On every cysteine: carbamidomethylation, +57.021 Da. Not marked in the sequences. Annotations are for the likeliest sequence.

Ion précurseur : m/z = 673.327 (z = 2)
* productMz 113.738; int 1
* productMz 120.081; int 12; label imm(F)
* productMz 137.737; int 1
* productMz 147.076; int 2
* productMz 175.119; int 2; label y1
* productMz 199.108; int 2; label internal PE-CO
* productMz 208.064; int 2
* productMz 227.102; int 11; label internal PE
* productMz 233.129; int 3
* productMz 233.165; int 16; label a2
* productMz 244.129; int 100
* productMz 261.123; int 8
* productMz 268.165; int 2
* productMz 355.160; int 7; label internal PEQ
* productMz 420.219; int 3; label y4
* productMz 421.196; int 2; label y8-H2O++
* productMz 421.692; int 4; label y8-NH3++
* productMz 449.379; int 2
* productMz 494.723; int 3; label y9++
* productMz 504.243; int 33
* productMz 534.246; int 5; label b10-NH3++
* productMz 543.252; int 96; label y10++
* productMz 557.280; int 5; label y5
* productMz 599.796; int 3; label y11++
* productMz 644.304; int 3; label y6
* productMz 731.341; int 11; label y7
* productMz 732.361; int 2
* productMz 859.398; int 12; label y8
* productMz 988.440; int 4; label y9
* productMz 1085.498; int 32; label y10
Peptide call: FLPEQSSHGTSR
Match probability: 99%
Calculated mass: 1344.6422 Da; Organism: Homo sapiens

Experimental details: Sampled organism(s): Homo sapiens. Fragmentation type: HCD.